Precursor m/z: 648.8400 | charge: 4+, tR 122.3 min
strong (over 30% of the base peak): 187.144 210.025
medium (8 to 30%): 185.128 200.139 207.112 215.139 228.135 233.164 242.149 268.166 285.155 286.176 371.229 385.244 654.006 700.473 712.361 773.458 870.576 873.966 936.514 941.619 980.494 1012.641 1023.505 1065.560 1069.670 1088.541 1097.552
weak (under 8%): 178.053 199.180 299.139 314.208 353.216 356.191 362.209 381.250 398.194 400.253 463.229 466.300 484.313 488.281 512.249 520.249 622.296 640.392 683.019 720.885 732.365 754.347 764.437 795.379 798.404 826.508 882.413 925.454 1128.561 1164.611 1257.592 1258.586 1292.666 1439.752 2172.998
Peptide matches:
* AITIFSPDGHLFQVEYAQEAVKK selected as M+1	low
* AITIFSPDGHLFQ[Deamidated]VEYAQEAVKK	very low
A deamidated peptide is hard to tell from a heavier isotope of the unmodified one.
Measured neutral mass: 2591.331 Da (M+1 peak)
Fragment annotation (best match): 185.128 b2 | 268.166 b3-H2O | 286.176 b3 | 362.209 internal TIF | 381.250 b4-H2O | 520.249 internal PDGHL | 773.458 y7 | 873.966 y15(2+) | 936.514 y8 | 1023.505 y18(2+) | 1065.560 y9 | 1088.541 y19-NH3(2+) | 1164.611 y10 | 1292.666 y11 | 1439.752 y12

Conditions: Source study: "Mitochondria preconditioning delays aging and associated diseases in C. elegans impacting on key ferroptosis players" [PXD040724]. The sample was obtained from Caenorhabditis elegans. Conditions of this sample: material: whole worms; extract: tryptic digest of worm lysate. Digest: trypsin. Mass spectrometer used: Q Exactive.